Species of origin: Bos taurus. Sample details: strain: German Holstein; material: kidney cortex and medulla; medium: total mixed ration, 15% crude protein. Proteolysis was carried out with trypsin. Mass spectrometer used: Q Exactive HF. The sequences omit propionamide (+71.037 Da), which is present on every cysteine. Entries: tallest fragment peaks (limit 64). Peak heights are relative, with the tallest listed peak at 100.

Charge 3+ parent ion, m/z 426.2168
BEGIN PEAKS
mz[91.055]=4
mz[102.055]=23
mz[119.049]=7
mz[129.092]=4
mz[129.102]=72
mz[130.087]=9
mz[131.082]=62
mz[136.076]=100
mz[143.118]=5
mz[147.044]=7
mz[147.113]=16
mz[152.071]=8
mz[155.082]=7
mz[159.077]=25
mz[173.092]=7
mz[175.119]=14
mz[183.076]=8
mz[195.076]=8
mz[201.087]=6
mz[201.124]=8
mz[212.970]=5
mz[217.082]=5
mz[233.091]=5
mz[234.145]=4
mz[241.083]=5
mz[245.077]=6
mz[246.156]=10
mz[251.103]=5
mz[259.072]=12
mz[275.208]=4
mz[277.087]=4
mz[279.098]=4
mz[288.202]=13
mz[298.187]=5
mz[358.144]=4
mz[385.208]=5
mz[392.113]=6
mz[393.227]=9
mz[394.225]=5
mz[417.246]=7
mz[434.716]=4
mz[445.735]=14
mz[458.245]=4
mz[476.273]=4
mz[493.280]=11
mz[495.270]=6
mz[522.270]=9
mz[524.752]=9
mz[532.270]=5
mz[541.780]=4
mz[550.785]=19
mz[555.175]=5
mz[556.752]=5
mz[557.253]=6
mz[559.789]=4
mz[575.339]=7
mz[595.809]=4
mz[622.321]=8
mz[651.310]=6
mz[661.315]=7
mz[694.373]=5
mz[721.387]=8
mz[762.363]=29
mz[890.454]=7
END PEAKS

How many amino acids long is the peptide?
Peptide length = 11 residues.

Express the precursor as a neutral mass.
Using (m/z − 1.00728) × 3, the mass is 1275.629 Da.

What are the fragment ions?
| m/z | ion |
|---|---|
| 175.119 | y1 |
| 288.202 | y2 |
| 417.246 | y3 |
| 532.270 | y4 |
| 661.315 | y5 |
| 762.363 | y6 |
| 890.454 | y7 |
| 445.735 | y7^2+ |
| 495.270 | y8^2+ |
| 559.789 | y9^2+ |
| 159.077 | b2 |
| 550.785 | y9-H2O^2+ |
| 131.082 | a2 |
| 102.055 | Imm-E |

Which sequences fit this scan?
SAEVKTEDELR
Confidence: 0.99

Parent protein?
AU RNA binding methylglutaconyl-CoA hydratase (AUH, A0AAA9S6Z7), residues 68 to 78.

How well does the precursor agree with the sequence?
The mass error is -1.6 ppm, as the calculated m/z is 426.2175.

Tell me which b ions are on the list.
b2.